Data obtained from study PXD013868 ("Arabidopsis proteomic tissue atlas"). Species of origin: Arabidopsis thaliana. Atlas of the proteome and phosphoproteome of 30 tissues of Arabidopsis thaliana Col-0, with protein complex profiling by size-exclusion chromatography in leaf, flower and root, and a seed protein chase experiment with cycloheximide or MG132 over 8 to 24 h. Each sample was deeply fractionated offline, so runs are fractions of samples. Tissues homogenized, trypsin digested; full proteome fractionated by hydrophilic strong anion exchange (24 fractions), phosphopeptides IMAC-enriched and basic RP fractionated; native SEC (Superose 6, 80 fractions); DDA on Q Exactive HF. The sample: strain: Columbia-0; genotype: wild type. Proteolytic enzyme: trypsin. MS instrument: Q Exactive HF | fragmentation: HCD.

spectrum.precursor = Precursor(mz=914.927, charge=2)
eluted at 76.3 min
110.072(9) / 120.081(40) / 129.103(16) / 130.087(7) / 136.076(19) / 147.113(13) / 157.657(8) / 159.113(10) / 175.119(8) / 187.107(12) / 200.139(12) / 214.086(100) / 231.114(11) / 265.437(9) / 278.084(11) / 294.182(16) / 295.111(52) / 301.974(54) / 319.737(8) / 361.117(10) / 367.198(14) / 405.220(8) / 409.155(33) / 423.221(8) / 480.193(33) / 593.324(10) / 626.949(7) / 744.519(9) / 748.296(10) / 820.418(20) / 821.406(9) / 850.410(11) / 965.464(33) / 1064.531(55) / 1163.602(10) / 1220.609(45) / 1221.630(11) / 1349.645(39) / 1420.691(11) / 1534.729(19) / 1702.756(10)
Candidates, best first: {"FM(+15.99)NAEGVVDEQGLEFK": "99%"}
PTMs: oxidation on M2 | Backbone bonds with an ion: 11 of 15 | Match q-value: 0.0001 | Precursor neutral mass: 1827.839 Da | Residues the ladder does not order: F1-M2, D9-Q11, G12-L13
Peak assignments:
mz,ion
147.113,y1
294.182,y2
423.221,y3
593.324,y5
965.464,y8
1064.531,y9
1163.602,y10
1220.609,y11
1349.645,y12
1420.691,y13
1534.729,y14
295.111,b2
409.155,b3
480.193,b4
129.103,y1-H2O
130.087,y1-NH3
405.220,y3-H2O
231.114,b2-CH4SO
748.296,b7-NH3
120.081,Imm-F